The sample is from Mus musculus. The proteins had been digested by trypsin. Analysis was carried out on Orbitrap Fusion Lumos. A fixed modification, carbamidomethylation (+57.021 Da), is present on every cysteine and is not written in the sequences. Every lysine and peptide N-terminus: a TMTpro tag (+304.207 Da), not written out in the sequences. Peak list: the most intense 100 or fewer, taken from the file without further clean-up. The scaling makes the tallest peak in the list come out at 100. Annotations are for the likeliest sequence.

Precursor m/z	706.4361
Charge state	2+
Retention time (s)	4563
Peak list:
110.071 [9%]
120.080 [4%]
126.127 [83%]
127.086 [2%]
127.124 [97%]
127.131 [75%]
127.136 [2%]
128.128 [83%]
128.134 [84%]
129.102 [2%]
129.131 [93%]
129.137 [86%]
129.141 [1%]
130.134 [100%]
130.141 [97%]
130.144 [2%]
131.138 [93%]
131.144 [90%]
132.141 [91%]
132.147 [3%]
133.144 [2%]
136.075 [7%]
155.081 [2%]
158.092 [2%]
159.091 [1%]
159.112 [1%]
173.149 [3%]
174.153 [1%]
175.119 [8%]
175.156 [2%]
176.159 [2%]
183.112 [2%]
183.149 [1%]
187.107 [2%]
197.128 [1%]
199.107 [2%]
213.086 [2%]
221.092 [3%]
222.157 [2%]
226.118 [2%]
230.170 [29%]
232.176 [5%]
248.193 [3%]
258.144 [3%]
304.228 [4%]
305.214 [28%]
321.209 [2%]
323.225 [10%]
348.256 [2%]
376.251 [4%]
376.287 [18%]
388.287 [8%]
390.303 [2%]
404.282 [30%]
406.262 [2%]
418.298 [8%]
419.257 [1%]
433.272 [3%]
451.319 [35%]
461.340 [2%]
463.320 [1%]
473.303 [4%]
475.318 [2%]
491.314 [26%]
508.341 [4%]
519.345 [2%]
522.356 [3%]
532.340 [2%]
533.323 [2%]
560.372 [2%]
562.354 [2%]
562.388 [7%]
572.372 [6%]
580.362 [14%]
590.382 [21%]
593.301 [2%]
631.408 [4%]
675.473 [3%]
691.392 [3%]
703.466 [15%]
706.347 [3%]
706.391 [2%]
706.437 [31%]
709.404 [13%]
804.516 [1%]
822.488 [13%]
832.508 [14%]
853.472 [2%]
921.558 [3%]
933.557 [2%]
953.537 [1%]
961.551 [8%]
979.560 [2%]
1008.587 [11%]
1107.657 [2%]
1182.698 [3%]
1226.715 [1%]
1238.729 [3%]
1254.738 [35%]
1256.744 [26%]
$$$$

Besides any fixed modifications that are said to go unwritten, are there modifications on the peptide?
Negative.

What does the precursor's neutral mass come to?
It comes to 1410.858 Da, via (m/z − 1.00728) × 2.

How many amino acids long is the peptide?
The peptide has 7 residues.

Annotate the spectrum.
y1 +K (451.32), y2 +E (580.36), y3 +E (709.40), y4 +L (822.49), y5 +V (921.56), y6 +S (1008.59), b1 +V (404.28), b2 +S (491.31), b3 +V (590.38), b4 +L (703.47), b5 +E (832.51), b6 +E (961.55), y2-H2O (562.35), y3-H2O (691.39), b2-H2O (473.30), b3-H2O (572.37), a1 (376.29), a2 (463.32), a3 (562.39), a4 (675.47), a5 (804.52), a6 (933.56), p(2+) (706.44), int(SV-CO) (159.11), int(SV) (187.11), intact tag (305.21), reporter (126.13), reporter (127.12), reporter (127.13), reporter (127.14), reporter (128.13), reporter (128.13), reporter (129.13), reporter (129.14), reporter (129.14), reporter (130.13), reporter (130.14), reporter (130.14), reporter (131.14), reporter (131.14), reporter (132.14), reporter (132.15), reporter (133.14)

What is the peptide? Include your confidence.
VSVLEEK
Reliability: very strong, 99%

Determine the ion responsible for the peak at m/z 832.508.
That peak, m/z 832.508, is b5: the first 5 residues (VSVLE), charge 1+.

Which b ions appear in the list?
b1, b2, b3, b4, b5 and b6.

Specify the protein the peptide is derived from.
Thyroid hormone receptor interactor 11 (Trip11, B2RY51), residues 1610 to 1616.

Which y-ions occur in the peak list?
y1, y2, y3, y4, y5 and y6.